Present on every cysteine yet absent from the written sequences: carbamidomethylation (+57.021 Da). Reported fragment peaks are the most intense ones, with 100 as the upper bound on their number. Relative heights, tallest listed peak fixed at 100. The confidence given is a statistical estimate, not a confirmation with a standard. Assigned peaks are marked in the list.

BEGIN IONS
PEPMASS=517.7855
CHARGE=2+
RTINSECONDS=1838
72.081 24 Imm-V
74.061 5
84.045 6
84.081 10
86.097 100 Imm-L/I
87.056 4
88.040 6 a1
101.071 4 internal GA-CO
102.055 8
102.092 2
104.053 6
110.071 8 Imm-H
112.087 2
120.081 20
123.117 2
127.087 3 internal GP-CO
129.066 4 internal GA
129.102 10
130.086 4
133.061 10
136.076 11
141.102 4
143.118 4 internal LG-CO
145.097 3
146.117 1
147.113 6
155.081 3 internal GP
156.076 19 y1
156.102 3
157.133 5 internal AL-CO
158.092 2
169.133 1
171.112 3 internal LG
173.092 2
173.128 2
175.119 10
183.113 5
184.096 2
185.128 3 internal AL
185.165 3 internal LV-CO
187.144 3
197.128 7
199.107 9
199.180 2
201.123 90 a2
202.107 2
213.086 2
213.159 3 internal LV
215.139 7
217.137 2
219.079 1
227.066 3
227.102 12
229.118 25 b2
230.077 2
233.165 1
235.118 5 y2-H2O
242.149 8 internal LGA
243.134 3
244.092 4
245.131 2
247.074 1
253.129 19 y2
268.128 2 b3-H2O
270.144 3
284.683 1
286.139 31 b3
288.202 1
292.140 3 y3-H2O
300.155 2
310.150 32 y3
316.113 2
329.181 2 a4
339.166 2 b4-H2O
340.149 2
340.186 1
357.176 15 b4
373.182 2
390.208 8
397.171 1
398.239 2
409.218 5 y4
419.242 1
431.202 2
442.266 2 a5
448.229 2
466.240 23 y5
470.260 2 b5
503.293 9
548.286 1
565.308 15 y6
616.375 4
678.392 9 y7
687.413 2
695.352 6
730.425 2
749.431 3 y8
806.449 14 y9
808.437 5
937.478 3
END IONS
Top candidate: DLGALVGVGPH
Est. probability: 0.99
Other contenders: nothing close
Calculated mass: 1033.5556 Da
Stretches of unproven order: D1-L2

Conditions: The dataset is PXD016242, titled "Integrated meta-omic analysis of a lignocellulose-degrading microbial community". Cells separated from substrate by centrifugation, bead-beating lysis, SDS-PAGE with each lane cut into 16 slices, in-gel trypsin digestion, C18 desalting; nanoLC-MS/MS on Q Exactive, 90 min gradient, data-dependent top-10, label-free quantification. Recorded for this sample: organism: SEM1b microbial consortium (Ruminiclostridium thermocellum, Coprothermobacter proteolyticus, Methanothermobacter thermautotrophicus and others); material: cells from culture; medium: spruce cellulose medium; time: 18 h. Proteolysis: trypsin. The measurements used Q Exactive as the mass spectrometer and HCD for fragmentation.